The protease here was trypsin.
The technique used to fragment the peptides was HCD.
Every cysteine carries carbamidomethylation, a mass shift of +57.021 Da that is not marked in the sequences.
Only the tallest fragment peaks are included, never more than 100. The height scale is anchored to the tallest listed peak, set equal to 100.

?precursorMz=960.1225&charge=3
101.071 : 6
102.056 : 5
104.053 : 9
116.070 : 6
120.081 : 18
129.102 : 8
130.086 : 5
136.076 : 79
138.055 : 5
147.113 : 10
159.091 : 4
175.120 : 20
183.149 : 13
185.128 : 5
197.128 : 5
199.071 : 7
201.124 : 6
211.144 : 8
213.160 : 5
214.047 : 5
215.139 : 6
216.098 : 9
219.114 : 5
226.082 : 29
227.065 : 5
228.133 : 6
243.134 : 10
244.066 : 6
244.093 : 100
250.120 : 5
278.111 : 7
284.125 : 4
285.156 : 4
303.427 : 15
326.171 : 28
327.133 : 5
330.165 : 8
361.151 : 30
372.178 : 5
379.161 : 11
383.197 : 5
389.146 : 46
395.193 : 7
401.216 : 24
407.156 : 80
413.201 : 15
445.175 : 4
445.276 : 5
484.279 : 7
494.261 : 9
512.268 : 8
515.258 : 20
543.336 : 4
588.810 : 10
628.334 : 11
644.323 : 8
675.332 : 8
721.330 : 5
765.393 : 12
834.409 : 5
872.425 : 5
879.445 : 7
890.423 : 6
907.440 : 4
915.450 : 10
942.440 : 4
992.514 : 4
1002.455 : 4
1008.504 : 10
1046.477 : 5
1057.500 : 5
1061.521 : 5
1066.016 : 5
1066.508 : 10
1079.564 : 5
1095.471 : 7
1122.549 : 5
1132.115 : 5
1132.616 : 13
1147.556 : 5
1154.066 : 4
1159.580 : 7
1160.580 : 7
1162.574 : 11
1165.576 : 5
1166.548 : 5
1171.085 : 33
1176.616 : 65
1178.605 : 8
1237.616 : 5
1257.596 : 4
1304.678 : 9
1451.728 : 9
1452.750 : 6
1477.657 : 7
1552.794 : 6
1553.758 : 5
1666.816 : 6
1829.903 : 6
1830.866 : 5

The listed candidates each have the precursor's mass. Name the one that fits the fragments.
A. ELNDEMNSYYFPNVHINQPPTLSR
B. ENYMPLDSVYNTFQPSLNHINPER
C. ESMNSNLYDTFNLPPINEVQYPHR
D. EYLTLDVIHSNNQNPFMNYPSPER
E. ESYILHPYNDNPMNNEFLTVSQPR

B = ENYMPLDSVYNTFQPSLNHINPER.

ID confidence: very strong, 99%
Peak assignments: 244.09 (b2), 407.16 (b3), 136.08 (imm. Y), 1176.62 (y10), 389.15 (b3-H2O), 1171.09 (y20²⁺), 226.08 (b2-H2O), 326.17 (internal PLD), 401.22 (y3), 515.26 (y4), 175.12 (y1), 120.08 (imm. F), 413.20 (internal PLDS), 183.15 (internal PL-CO), 765.39 (y6), 1162.57 (y20-NH3²⁺), 379.16 (a3), 628.33 (y5), 1008.50 (y17²⁺), 915.45 (y15²⁺), 1066.51 (y18²⁺ M+1), 588.81 (y10²⁺), 216.10 (a2), 1451.73 (y12), 1304.68 (y11), 104.05 (imm. M), 512.27 (internal PLDSV), 211.14 (internal PL), 675.33 (internal PLDSVY), 644.32 (y11-NH3²⁺), 1160.58 (y10-NH3 M+1), 879.45 (y7), 1159.58 (y10-NH3), 1666.82 (y14), 1829.90 (y15), 228.13 (internal LN), 101.07 (imm. Q), 1552.79 (y13), 201.12 (internal SL), 102.06 (a1), 1066.02 (y18²⁺), 1079.56 (y9), 383.20 (y6²⁺), 227.07 (b2-NH3), 1122.55 (y19²⁺), 1057.50 (y18-NH3²⁺), 992.51 (y8)